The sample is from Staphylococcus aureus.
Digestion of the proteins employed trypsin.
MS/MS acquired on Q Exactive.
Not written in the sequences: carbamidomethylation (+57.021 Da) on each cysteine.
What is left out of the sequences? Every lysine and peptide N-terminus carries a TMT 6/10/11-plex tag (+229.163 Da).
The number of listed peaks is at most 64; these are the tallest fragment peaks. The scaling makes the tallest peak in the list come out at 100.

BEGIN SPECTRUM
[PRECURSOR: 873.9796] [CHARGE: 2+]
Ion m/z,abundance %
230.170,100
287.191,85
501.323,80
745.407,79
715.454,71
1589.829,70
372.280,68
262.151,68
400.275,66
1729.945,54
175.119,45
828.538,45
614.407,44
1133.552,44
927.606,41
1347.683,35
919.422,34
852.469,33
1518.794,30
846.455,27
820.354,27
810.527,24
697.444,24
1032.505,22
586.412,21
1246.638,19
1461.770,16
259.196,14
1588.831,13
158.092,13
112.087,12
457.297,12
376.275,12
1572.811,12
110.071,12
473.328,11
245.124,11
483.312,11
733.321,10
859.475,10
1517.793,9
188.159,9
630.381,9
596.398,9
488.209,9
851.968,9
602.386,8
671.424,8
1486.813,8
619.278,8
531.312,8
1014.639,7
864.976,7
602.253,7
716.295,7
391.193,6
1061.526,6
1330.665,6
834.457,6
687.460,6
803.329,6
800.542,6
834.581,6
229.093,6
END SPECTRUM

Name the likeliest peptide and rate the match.
GITITIVSNNNESR - 99%

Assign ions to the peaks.
y1	175.119
y2	262.151
y3	391.193
y5	619.278
y6	733.321
y7	820.354
y8	919.422
y9	1032.505
y10	1133.552
y11	1246.638
y12	1347.683
b1	287.191
b2	400.275
b3	501.323
b4	614.407
b5	715.454
b6	828.538
b7	927.606
b8	1014.639
y1-NH3	158.092
y2-NH3	245.124
y4-NH3	488.209
y5-NH3	602.253
y6-NH3	716.295
y7-NH3	803.329
y12-NH3	1330.665
b3-H2O	483.312
b4-H2O	596.398
b5-H2O	697.444
b6-H2O	810.527
a1	259.196
a2	372.280
a3	473.328
a4	586.412
a5	687.460
a6	800.542
precursor-H2O++	864.976
internal NN	229.093
imm. R-NH3	112.087
cleaved tag	230.170